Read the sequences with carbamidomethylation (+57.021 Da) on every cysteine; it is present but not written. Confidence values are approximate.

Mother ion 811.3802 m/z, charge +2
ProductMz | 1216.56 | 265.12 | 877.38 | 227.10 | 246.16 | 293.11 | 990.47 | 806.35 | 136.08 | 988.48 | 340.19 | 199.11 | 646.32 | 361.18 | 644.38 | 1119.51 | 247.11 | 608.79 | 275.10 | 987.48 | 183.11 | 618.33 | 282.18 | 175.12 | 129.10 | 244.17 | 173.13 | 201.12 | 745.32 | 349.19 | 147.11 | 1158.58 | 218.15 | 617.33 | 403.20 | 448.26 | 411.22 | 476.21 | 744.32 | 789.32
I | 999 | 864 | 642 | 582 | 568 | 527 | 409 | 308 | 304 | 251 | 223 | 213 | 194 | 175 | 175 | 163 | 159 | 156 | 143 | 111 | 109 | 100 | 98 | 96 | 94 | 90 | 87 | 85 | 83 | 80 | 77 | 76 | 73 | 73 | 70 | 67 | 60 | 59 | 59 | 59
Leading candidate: EYLPEIACGLDDAR (confidence 99%)
Mods: only the fixed ones; Chemical formula: C69H108N18O25S; Mass error: +0.3 ppm; Share of listed intensity explained: 77%; Bond coverage: 11 of 13; Observed mass: 1620.746 Da
Peak labels: 136.08: imm Y; 175.12: y1; 199.11: internal-PE-CO; 227.10: internal-PE; 246.16: y2; 265.12: a2; 275.10: b2-H2O; 293.11: b2; 340.19: internal-LPE; 361.18: y3; 411.22: internal-PEIA; 476.21: y4; 608.79: y11^2; 646.32: y6; 789.32: y7-NH3; 806.35: y7; 877.38: y8; 990.47: y9; 1119.51: y10; 1216.56: y11

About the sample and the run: The biological source of the sample is Moorella thermoacetica ATCC 39073. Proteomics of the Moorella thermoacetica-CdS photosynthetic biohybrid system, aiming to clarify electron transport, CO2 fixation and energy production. Proteins extracted with 1% SDS and 8 M urea, sonicated, trypsin digested, C18 spin column cleanup; EASY-nano-LC 1200 coupled to Orbitrap Fusion Lumos, DDA, label-free. Conditions of this sample: strain: ATCC 39073. Digestion protease: trypsin. Spectra from Orbitrap Fusion Lumos, fragmentation method HCD.